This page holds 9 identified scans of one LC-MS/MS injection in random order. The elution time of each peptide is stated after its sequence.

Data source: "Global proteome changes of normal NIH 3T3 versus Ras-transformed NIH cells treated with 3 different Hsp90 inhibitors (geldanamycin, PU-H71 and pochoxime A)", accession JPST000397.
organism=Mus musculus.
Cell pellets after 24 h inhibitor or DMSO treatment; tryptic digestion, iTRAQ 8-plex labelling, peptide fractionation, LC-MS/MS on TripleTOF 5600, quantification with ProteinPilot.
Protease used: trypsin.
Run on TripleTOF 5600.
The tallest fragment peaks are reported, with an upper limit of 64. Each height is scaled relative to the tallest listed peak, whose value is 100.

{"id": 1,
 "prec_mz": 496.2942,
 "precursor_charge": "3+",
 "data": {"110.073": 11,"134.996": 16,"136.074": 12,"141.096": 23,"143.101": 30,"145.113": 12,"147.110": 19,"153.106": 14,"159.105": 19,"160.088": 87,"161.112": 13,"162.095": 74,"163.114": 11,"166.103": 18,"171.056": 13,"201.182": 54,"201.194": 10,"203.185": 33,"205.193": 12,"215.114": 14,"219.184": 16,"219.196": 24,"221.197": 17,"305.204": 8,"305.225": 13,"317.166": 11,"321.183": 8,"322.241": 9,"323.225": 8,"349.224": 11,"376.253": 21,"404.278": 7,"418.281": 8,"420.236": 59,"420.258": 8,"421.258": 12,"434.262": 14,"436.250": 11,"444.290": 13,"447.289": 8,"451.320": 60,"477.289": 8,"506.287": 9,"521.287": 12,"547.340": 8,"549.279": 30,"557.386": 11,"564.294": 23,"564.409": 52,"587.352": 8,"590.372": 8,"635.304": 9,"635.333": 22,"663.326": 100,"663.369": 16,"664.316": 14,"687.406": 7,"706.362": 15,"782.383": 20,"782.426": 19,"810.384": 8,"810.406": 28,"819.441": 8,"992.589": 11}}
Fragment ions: 420.236 is b1 | 451.320 is y1 | 521.287 is a2 | 549.279 is b2 | 564.409 is y2 | 635.333 is a3 | 663.326 is b3 | 810.384 is b4
Interpretation: [iTRAQ8plex]-DENFILK[iTRAQ8plex]
ID confidence: 0.99
Recorded at 29.3 min

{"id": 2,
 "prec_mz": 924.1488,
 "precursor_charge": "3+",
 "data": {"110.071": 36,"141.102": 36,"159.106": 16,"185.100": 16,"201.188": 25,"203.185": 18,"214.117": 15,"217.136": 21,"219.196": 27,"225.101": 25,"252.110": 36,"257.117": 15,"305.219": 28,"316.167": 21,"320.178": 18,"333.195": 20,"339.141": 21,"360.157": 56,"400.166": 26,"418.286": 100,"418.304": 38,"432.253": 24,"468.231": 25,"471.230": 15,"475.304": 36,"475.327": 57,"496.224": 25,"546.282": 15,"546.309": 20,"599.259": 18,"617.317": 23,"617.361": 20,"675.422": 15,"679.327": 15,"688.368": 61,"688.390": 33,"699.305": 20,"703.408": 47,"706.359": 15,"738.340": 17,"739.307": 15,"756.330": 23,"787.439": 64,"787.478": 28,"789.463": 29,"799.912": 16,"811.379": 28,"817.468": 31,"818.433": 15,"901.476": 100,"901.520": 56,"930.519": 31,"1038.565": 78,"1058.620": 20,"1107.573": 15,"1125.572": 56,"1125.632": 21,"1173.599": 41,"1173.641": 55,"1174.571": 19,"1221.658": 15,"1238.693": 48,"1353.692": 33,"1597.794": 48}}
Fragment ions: 110.071 is H immonium | 316.167 is y3-NH3 | 339.141 is internal SHN | 360.157 is internal DPF | 400.166 is internal GPMN | 418.304 is b1 | 432.253 is y4 | 475.327 is b2 | 546.309 is y5 | 688.368 is y7 | 699.305 is internal PMNLQD | 703.408 is b4 | 787.439 is y8 | 817.468 is b5 | 901.476 is y9 | 1107.573 is y11-H2O | 1125.572 is y11 | 1173.641 is b8 | 1221.658 is y12-NH3 | 1353.692 is y13 | 1597.794 is y15
Interpretation: [iTRAQ8plex]-LGPMNLQDPFDLSHNVAANVTGR
ID confidence: 0.99
Recorded at 47.2 min

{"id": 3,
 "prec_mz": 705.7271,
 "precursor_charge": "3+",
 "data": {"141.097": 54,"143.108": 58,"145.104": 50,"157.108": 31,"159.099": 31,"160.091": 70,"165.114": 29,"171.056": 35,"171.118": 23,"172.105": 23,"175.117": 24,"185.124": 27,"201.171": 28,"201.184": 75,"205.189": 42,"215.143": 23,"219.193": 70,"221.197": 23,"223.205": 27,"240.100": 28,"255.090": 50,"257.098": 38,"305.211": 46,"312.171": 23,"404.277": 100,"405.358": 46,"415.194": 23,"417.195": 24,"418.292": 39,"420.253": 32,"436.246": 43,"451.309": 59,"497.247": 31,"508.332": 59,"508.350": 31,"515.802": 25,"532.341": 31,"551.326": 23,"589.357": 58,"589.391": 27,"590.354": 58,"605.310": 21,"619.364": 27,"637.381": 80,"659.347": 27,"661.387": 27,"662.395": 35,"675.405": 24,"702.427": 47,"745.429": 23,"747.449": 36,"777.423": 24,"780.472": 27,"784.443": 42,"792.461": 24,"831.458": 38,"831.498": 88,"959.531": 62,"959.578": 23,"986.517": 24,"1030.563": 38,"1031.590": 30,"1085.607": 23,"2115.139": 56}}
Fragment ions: 305.211 is whole tag | 404.277 is b1 | 436.246 is y5++ | 451.309 is y1 | 508.332 is y2 | 532.341 is b2 | 589.357 is b3 | 619.364 is y3-H2O | 637.381 is y3 | 702.427 is b4 | 784.443 is y4 | 831.498 is b5 | 959.531 is b6 | 986.517 is y6 | 1030.563 is b7 | 2115.139 is p
Interpretation: [iTRAQ8plex]-VQGLEQAVDSFEGK[iTRAQ8plex]
ID confidence: 0.99
Recorded at 48.2 min

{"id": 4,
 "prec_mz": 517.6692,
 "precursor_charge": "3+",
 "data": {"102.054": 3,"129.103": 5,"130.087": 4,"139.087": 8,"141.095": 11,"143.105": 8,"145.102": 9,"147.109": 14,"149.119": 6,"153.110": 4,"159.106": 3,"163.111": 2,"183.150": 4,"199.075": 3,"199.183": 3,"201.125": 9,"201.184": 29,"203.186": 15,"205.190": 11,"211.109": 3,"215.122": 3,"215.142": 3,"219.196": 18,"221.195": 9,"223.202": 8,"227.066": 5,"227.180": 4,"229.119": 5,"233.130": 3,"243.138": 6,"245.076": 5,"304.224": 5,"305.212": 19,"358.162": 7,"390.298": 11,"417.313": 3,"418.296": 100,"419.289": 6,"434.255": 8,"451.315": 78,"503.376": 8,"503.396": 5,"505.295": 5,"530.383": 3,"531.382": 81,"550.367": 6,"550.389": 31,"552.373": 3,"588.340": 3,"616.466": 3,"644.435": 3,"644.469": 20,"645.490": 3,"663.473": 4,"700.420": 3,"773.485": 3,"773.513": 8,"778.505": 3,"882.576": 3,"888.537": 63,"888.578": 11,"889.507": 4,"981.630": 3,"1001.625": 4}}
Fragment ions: 102.054 is E immonium | 201.125 is internal DL-CO | 227.066 is internal ED-H2O | 229.119 is internal DL | 245.076 is internal ED | 305.212 is whole tag | 358.162 is internal LED | 390.298 is a1 | 418.296 is b1 | 451.315 is y1 | 531.382 is b2 | 550.389 is y2 | 616.466 is a3 | 644.469 is b3 | 663.473 is y3 | 773.513 is b4 | 778.505 is y4 | 888.537 is b5 | 1001.625 is b6
Interpretation: [iTRAQ8plex]-LLLEDLVK[iTRAQ8plex]
ID confidence: 0.99
Recorded at 45.5 min

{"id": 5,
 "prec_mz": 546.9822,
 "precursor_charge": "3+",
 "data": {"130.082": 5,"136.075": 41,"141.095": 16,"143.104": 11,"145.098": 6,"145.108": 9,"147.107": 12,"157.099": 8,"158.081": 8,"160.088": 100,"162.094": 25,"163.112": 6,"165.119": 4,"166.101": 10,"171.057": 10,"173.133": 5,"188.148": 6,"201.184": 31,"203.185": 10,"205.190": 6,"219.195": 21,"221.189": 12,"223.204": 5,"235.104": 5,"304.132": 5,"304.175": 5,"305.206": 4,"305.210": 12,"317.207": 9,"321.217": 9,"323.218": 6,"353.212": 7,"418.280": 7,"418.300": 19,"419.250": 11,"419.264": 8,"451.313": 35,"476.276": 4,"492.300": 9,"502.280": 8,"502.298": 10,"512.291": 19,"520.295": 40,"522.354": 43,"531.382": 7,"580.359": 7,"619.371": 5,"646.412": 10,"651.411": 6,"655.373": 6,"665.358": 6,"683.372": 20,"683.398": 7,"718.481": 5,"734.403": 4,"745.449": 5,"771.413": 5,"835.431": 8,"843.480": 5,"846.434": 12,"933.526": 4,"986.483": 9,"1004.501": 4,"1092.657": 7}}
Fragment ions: 136.075 is Y immonium | 305.210 is whole tag | 419.250 is b1 | 451.313 is y1 | 492.300 is a2 | 502.298 is b2-H2O | 520.295 is b2 | 522.354 is y2 | 655.373 is a3 | 665.358 is b3-H2O | 683.372 is b3 | 846.434 is b4 | 986.483 is b6-H2O | 1004.501 is b6
Interpretation: [iTRAQ8plex]-NTYYASIAK[iTRAQ8plex]
ID confidence: 0.99
Recorded at 25.1 min

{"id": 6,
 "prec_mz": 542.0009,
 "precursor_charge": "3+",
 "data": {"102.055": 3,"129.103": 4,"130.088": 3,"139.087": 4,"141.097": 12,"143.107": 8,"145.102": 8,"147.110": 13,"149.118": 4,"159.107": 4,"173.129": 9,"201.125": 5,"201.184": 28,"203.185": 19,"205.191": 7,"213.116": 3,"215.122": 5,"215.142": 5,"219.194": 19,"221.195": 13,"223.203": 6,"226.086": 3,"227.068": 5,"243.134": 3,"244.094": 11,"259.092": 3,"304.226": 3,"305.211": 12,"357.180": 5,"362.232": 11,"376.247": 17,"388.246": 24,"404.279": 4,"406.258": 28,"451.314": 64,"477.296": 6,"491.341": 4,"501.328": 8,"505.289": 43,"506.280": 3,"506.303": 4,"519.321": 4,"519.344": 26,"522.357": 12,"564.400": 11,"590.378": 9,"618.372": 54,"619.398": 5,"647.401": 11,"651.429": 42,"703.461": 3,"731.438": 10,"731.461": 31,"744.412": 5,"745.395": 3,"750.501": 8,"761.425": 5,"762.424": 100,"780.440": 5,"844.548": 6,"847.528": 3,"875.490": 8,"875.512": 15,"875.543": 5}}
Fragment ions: 102.055 is E immonium | 243.134 is internal EL | 259.092 is internal EE | 305.211 is whole tag | 376.247 is b1 | 451.314 is y1 | 477.296 is a2 | 505.289 is b2 | 522.357 is y2 | 590.378 is a3 | 618.372 is b3 | 703.461 is a4 | 731.461 is b4 | 762.424 is y4-H2O | 780.440 is y4 | 844.548 is b5 | 875.512 is y5-H2O
Interpretation: [iTRAQ8plex]-AELLLEEAK[iTRAQ8plex]
ID confidence: 0.99
Recorded at 39.7 min

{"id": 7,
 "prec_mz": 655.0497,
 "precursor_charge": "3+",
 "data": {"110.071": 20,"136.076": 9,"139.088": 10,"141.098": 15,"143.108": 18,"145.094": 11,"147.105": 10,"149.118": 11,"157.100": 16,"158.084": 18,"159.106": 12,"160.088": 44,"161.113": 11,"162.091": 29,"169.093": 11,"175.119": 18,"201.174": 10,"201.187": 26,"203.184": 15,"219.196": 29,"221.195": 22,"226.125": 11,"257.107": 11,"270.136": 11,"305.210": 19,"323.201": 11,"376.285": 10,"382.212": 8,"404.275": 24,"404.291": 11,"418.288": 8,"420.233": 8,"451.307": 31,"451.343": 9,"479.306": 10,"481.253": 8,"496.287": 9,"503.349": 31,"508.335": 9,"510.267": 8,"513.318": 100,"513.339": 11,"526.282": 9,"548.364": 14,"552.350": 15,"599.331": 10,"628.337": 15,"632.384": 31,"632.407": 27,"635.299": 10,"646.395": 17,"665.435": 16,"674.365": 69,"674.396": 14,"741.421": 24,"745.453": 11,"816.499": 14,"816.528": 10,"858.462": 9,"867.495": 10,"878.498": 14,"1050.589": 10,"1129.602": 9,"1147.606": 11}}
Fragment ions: 110.071 is H immonium | 175.119 is y1 | 305.210 is whole tag | 376.285 is a1 | 404.275 is b1 | 481.253 is y8-H2O++ | 496.287 is y4-NH3 | 503.349 is b2 | 513.318 is y4 | 628.337 is y5 | 632.384 is b3 | 741.421 is y6 | 816.499 is b5 | 878.498 is y7 | 1050.589 is y9 | 1129.602 is y10-H2O | 1147.606 is y10
Interpretation: [iTRAQ8plex]-VVEIAPATHLDPQLR
ID confidence: 0.99
Recorded at 34.2 min

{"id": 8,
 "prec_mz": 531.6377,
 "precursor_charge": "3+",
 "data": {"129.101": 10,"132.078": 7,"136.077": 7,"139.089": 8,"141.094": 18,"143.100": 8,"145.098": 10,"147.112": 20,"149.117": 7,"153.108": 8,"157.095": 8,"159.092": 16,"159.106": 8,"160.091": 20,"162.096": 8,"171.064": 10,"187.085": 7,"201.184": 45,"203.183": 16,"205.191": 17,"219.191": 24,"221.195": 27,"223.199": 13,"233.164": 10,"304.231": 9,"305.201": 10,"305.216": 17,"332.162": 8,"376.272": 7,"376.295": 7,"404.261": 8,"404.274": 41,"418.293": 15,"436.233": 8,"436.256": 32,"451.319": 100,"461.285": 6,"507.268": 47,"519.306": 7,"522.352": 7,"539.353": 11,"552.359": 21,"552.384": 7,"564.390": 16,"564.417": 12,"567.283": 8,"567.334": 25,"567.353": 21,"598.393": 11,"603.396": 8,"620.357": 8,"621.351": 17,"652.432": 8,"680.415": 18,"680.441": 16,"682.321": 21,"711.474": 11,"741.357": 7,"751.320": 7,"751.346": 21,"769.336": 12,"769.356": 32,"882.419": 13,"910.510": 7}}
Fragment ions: 404.274 is y4-NH3++ | 436.256 is b1 | 451.319 is y1 | 682.321 is b3 | 711.474 is y3 | 741.357 is a4 | 751.346 is b4-H2O | 769.356 is b4
Interpretation: [iTRAQ8plex]-MMDSLFLK[iTRAQ8plex]
ID confidence: 0.99
Recorded at 43.9 min

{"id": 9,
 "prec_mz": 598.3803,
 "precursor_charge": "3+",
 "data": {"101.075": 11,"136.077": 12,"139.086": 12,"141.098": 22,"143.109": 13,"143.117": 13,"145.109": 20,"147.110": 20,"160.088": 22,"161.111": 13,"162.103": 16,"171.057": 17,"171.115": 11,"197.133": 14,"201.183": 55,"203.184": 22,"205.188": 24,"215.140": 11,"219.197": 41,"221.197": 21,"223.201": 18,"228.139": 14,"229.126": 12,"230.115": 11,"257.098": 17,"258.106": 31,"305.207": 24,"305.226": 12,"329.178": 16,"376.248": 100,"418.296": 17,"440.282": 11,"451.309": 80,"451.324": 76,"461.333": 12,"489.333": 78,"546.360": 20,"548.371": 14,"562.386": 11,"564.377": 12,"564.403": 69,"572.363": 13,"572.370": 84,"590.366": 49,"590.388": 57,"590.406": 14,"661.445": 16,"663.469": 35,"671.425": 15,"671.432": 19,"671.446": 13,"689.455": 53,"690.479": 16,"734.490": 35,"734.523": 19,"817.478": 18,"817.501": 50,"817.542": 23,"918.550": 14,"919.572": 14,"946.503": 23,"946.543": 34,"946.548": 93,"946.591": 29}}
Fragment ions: 215.140 is internal IT | 230.115 is internal QE-CO | 258.106 is internal QE | 376.248 is b1 | 451.324 is y1 | 461.333 is a2 | 489.333 is b2 | 562.386 is a3 | 564.403 is y2 | 572.370 is b3-H2O | 590.388 is b3 | 663.469 is y3 | 671.446 is b4-H2O | 689.455 is b4 | 817.501 is b5 | 918.550 is a6 | 946.548 is b6
Interpretation: [iTRAQ8plex]-AITVQEIAVLK[iTRAQ8plex]
ID confidence: 0.99
Recorded at 40.8 min